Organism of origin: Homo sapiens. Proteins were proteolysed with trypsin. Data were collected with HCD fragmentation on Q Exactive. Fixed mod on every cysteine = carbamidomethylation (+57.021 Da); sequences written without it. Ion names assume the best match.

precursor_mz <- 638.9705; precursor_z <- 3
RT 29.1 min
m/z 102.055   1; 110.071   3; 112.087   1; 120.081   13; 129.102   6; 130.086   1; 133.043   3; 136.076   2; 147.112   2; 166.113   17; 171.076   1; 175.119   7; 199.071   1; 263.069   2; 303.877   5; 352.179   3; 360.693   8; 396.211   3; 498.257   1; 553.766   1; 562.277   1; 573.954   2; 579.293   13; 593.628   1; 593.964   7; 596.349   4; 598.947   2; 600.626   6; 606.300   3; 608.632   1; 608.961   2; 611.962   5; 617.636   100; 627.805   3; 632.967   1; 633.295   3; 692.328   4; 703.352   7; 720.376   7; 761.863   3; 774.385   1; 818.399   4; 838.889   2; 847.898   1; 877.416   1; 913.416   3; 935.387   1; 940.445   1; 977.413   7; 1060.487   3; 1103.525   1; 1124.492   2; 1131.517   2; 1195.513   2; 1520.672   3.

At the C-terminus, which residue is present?
Arginine (R).

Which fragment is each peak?
- y1 +R, 175.12
- y2++ +R, 166.11
- y5 +PYE, 720.38
- y5++, 360.69
- y6++ +A, 396.21
- y8++ +GF, 498.26
- y10++ +VC, 627.81
- y11++ +E, 692.33
- y14+++ +M(ox)IR, 600.63
- b2 +DM(ox), 263.07
- b8, 977.41
- b9 +F, 1124.49
- b10 +A, 1195.51
- y4-NH3, 606.30
- y5-NH3, 703.35
- y5-NH3++, 352.18
- y6-NH3, 774.39
- y12-NH3++, 761.86
- y13-NH3++, 818.40
- b2-CH4SO, 199.07
- b8-CH4SO, 913.42
- b9-CH4SO, 1060.49
- b10-CH4SO, 1131.52
- b13-CH4SO, 1520.67
- parent-CH4SO+++, 617.64
- parent-H2O+++, 632.97
- parent-NH3+++, 633.30
- E immonium, 102.06
- R-NH3 immonium, 112.09
- F immonium, 120.08
- C(cam) immonium, 133.04
- Y immonium, 136.08

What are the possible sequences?
DM(ox)IREVCGFAPYERR, probability 99%